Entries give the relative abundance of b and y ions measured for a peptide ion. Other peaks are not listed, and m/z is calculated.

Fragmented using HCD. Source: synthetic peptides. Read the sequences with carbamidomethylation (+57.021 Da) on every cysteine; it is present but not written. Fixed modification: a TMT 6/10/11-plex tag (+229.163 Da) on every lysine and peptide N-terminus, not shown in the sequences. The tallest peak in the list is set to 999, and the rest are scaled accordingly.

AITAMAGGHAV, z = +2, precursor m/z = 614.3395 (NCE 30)
189.123; 20 = y2 | 301.207; 70 = b1 | 326.182; 110 = y3 | 383.204; 30 = y4 | 414.291; 80 = b2 | 440.225; 50 = y5 | 511.262; 60 = y6 | 515.339; 30 = b3
520.281; 999 = b9^2+ | 555.800; 599 = b10^2+ | 586.376; 80 = b4 | 642.303; 10 = y7 | 717.417; 100 = b5 | 788.454; 90 = b6 | 814.388; 10 = y9 | 845.475; 90 = b7
902.497; 410 = b8 | 927.472; 10 = y10

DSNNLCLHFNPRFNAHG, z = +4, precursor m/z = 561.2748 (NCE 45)
213.098; 440 = y2 | 284.135; 40 = y3 | 345.197; 539 = b1 | 432.229; 500 = b2 | 528.261; 60 = y13^3+ | 530.260; 70 = y9^2+ | 546.272; 999 = b3 | 598.789; 60 = y10^2+
660.315; 969 = b4 | 773.399; 140 = b5 | 798.401; 210 = y7 | 912.443; 170 = y8 | 933.430; 80 = b6 | 1059.512; 260 = y9 | 1196.571; 40 = y10

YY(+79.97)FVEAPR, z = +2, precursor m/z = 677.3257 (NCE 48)
175.119; 999 = y1 | 272.172; 709 = y2 | 343.209; 809 = y3 | 393.234; 759 = b1 | 472.251; 150 = y4 | 571.320; 90 = y5 | 636.263; 789 = b2 | 718.388; 80 = y6
783.332; 569 = b3 | 882.400; 220 = b4 | 961.418; 30 = y7 | 1011.443; 120 = b5

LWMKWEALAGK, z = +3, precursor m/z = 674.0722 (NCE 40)
343.254; 999 = b1 | 376.276; 669 = y1 | 433.297; 649 = y2 | 504.334; 839 = y3 | 509.320; 500 = b4^2+ | 529.334; 470 = b2 | 602.359; 230 = b5^2+ | 617.418; 509 = y4
660.374; 250 = b3 | 666.881; 789 = b6^2+ | 680.921; 130 = y8^2+ | 688.456; 599 = y5 | 702.399; 350 = b7^2+ | 746.442; 190 = y9^2+ | 758.941; 260 = b8^2+ | 817.498; 400 = y6
839.481; 370 = y10^2+ | 1003.577; 380 = y7 | 1017.632; 100 = b4 | 1203.711; 110 = b5

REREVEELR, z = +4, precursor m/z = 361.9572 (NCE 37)
175.119; 999 = y1 | 193.639; 60 = b1^2+ | 224.477; 120 = b3^3+ | 258.161; 669 = b2^2+ | 267.491; 180 = b4^3+ | 288.203; 829 = y2 | 300.514; 20 = b5^3+ | 336.211; 80 = b3^2+
343.528; 230 = b6^3+ | 386.271; 30 = b1 | 386.542; 90 = b7^3+ | 400.732; 50 = b4^2+ | 417.246; 340 = y3 | 424.237; 40 = b8^3+ | 465.754; 60 = y7^2+ | 514.788; 100 = b6^2+
515.314; 80 = b2 | 530.275; 100 = y8^2+ | 546.288; 300 = y4 | 579.309; 70 = b7^2+ | 645.357; 150 = y5 | 774.399; 50 = y6